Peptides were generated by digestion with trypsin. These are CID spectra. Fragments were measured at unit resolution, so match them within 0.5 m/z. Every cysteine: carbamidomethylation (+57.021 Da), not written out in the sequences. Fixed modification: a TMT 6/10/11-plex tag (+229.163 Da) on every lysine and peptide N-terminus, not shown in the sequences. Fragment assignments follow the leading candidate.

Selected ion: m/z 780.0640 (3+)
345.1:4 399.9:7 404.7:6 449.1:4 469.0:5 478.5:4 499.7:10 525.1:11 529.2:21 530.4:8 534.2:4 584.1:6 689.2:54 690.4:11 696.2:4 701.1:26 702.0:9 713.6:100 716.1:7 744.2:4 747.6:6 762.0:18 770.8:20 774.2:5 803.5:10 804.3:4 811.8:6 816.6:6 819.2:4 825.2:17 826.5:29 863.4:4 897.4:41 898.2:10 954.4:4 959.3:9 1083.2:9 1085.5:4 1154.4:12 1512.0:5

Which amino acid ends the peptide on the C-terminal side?
Arginine, R.

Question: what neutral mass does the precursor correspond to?
Using (m/z − 1.00728) × 3, the mass is 2337.170 Da.

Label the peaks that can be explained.
y6 at 689.2, y6²⁺ at 345.1, y7 at 826.5, y8 at 954.4, y9 at 1083.2, y10 at 1154.4, y14²⁺ at 770.8, y15²⁺ at 819.2, b5 at 701.1, b7 at 897.4, b8²⁺ at 499.7, b9 at 1085.5, b14²⁺ at 825.2, b17²⁺ at 959.3, y14-H2O²⁺ at 762.0, p-H2O³⁺ at 774.2, y6 M+1 at 690.4, b5 M+1 at 702.0, b7 M+1 at 898.2

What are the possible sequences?
AQGSQPVTSVAEQHPAVCSR
Estimated confidence: 99%

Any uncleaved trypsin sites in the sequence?
Zero.

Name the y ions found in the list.
y6, y7, y8, y9, y10, y14 and y15.

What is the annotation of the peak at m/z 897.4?
m/z 897.4 = b7; the first 7 residues (AQGSQPV), charge 1+.